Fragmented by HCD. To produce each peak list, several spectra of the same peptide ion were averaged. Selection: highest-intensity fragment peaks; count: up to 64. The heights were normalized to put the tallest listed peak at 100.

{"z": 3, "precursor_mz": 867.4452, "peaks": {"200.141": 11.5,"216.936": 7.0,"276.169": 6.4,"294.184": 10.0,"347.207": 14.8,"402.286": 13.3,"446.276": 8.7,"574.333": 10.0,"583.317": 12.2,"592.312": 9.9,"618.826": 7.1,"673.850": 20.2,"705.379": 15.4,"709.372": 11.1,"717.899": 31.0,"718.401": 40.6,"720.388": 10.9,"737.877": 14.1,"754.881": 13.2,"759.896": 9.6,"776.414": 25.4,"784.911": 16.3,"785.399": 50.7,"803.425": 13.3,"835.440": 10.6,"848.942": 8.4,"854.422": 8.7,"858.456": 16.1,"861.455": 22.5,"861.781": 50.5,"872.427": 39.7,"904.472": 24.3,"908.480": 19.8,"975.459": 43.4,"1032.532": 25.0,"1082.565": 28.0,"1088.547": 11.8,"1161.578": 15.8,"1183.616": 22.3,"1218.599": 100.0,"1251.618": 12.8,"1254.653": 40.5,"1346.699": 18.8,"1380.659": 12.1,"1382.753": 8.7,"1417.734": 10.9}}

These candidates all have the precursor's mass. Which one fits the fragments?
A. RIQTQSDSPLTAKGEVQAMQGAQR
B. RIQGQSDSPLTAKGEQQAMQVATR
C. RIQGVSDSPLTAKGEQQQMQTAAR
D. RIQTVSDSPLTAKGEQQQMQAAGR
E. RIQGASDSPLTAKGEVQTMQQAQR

RIQGQSDSPLTAKGEQQAMQVATR, choice B.

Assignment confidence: 99%
Peak assignments:
1218.599: y11
785.399: b7
861.781: parent-NH3+++
1254.653: b12
872.427: b8
1082.565: b10
776.414: y7
1032.532: y9
904.472: y8
861.455: parent-H2O+++
1183.616: b11
673.850: y12++
908.480: y17++
1346.699: y12
784.911: b15++
1161.578: y10
705.379: y6
347.207: y3
200.141: int AK
709.372: y13++
720.388: b14++
1417.734: y13
574.333: y5
592.312: b11++
759.896: y14++
854.422: b8-H2O
1382.753: b13
446.276: y4
848.942: b16++
618.826: b12-H2O++
276.169: y2